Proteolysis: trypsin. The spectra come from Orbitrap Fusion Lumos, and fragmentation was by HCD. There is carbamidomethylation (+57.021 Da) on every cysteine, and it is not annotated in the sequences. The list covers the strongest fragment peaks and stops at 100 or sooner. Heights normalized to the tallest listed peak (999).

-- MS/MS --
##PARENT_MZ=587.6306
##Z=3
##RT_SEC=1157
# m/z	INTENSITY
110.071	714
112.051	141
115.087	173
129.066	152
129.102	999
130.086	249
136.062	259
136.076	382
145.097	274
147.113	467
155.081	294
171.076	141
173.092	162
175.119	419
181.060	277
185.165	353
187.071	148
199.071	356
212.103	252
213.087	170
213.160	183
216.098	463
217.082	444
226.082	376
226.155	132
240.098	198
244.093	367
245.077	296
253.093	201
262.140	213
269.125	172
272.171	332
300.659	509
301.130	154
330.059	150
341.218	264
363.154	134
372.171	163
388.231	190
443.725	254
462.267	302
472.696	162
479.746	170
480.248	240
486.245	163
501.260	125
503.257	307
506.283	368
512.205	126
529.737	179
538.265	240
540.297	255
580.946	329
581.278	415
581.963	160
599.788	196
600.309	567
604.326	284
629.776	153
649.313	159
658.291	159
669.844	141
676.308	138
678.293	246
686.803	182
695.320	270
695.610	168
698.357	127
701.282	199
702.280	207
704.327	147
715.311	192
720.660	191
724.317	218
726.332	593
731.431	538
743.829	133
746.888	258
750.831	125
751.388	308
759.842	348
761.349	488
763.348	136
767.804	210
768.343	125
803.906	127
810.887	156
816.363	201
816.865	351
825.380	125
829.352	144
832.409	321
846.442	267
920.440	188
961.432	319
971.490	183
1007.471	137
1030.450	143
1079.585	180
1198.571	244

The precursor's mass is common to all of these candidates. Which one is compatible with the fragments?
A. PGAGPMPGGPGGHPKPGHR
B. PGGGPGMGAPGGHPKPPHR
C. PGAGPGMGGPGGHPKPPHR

B. Matched b and y ions stand at 4 for A, 15 for B and 9 for C.

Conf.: 99%
Labelled peaks: {"Imm-H": 110.071, "b2": 155.081, "y1": 175.119, "b3": 212.103, "b4": 269.125, "y4": 506.283, "y10++": 540.297, "y12++": 604.326, "y13++": 669.844, "y14++": 698.357, "y6": 731.431, "y15++": 746.888, "y17++": 803.906, "y18++": 832.409, "b13": 1030.450, "y10": 1079.585}